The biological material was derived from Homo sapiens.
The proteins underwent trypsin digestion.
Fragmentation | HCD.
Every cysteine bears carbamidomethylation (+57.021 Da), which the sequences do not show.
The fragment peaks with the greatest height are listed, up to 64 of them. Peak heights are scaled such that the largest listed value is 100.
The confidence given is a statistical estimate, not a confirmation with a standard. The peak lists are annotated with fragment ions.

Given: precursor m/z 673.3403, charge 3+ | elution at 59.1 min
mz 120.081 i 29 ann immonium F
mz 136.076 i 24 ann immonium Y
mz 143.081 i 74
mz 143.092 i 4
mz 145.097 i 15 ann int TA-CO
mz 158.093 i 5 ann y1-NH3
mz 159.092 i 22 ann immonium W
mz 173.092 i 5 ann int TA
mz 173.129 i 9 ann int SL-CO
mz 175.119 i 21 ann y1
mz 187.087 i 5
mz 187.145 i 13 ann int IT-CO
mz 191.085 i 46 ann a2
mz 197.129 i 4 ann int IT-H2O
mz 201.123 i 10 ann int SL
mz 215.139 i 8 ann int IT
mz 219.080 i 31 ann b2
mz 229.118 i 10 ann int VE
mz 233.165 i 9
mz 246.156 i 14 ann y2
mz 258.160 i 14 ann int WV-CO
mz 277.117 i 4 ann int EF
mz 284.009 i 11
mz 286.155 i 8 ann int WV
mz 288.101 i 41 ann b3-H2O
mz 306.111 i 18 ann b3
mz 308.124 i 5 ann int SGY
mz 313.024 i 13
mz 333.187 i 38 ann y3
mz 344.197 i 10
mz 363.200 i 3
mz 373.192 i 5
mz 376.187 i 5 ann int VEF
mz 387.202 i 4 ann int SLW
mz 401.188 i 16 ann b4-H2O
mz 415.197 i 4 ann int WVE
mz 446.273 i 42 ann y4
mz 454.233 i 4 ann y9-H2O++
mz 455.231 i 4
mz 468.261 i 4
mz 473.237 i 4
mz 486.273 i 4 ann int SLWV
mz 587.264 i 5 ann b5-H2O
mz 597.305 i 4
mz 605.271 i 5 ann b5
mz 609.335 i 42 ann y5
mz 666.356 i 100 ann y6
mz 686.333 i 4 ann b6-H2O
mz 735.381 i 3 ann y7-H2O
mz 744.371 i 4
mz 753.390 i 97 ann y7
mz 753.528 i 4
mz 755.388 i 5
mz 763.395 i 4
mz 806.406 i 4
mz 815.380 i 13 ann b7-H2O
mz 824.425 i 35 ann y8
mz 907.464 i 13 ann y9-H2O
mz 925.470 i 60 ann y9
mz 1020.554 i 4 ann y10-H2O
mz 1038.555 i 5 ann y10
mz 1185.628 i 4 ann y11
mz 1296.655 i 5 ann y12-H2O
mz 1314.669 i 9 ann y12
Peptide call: SMSLWVEFITASGYLSAR
Match confidence: firm
Modifications: none; Molecular formula: C92H140N22O27S; Precursor mass error: +0.6 ppm; Residues the ladder does not order: S1-M2, L4-W5